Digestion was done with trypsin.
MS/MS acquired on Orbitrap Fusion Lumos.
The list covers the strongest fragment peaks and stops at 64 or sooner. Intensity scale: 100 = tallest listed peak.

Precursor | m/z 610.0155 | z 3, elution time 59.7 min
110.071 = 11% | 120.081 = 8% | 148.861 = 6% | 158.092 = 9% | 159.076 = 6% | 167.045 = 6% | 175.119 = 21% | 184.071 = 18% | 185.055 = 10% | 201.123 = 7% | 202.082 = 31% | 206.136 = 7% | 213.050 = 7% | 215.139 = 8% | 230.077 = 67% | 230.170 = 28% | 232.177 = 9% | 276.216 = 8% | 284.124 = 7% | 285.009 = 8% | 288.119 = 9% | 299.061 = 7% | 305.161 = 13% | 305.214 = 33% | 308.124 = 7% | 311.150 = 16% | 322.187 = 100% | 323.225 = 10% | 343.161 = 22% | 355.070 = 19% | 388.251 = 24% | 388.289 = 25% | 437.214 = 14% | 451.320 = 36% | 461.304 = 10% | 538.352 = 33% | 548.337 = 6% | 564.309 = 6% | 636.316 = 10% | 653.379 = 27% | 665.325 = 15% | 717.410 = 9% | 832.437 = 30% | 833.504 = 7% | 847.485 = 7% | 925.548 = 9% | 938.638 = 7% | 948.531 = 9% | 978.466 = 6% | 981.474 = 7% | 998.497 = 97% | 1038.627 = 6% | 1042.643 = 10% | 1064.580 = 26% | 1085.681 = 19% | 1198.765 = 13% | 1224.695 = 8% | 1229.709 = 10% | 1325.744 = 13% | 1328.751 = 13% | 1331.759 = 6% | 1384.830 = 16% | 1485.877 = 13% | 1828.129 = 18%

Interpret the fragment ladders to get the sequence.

Precursor record: m/z 610.0155 | charge 3+ | neutral mass 1827.025 Da.

The y series goes from the C-terminus, and its starting value is water plus a proton (19.018):
y1 451.320: +432.302 = K(+304.21)
y2 538.352: +87.032 = S
y3 653.379: +115.027 = D
y4 1085.681: +432.302 = K(+304.21)
y5 1198.765: +113.084 = L/I
y? 1384.830: +186.065 = a gap, perhaps W, or A + D, or E + G
y? 1485.877: +101.047 = T
Interval from the last y ion to the full peptide (MH+): 342.15 = residues left unassigned

For the b series, read from the N-terminus and start from a proton (1.007):
b2 230.077: +229.070 = a gap, perhaps D + N
b3 343.161: +113.084 = L/I

Together the steps give (229.070 Da)LT(186.065 Da)LK[TMTpro]DSK[TMTpro], with each open stretch written as its mass. I and L are not distinguished.

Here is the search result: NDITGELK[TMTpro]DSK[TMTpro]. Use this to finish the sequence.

229.070 Da is ND, whose residues add up to 229.070.
186.065 Da is GE, whose residues add up to 186.064.
Total: 1827.023 Da calculated, 1827.025 Da from the precursor.

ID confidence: 99%
Fragment ions: 202.08 a2, 213.05 b2-NH3, 230.08 b2, 288.12 internal-TGE, 305.21 cleaved tag, 343.16 b3, 451.32 y1, 538.35 y2, 653.38 y3, 1085.68 y4, 1198.77 y5, 1384.83 y7, 1485.88 y8